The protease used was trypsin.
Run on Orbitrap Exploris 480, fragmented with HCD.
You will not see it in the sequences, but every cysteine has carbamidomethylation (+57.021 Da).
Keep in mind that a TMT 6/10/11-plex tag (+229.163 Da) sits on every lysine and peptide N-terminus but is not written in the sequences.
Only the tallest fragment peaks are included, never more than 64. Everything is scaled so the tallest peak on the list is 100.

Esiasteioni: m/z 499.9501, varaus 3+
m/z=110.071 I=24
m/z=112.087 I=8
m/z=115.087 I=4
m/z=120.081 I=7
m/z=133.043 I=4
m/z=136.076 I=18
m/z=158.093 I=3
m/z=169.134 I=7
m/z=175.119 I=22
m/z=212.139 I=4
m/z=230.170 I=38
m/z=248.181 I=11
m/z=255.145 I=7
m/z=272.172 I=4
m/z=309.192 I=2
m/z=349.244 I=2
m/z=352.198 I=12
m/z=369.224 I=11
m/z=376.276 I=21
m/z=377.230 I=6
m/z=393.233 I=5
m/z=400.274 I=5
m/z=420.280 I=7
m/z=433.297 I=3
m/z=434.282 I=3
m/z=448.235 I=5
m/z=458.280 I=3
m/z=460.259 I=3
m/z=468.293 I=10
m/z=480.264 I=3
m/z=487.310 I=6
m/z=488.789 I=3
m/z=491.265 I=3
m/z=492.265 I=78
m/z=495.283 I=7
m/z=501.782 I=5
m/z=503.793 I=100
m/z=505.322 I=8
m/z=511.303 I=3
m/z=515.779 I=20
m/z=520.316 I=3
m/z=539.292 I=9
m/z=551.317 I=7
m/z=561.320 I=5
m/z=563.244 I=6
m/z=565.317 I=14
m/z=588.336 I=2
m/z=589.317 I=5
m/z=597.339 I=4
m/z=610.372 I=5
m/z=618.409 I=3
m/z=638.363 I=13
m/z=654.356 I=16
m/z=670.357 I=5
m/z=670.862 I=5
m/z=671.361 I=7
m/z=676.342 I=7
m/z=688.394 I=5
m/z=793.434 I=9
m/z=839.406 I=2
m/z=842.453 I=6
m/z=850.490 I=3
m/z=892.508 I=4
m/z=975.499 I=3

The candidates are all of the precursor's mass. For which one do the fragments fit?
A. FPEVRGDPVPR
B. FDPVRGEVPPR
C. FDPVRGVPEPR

FDPVRGEVPPR, choice B.

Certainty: near certain
Identified fragments: 503.793 y9^2+, 492.265 b2, 230.170 tag ion, 175.119 y1, 515.779 b7^2+, 654.356 y6, 565.317 b8^2+, 638.363 internal PVRGEV, 352.198 y3-NH3, 369.224 y3, 468.293 y4, 793.434 y7-NH3, 539.292 internal PVRGE, 112.087 immonium R-NH3, 495.283 y9-NH3^2+, 255.145 y2-NH3, 120.081 immonium F, 589.317 b3, 561.320 a3, 892.508 y8-NH3, 272.172 y2, 597.339 y5, 158.093 y1-NH3, 349.244 a1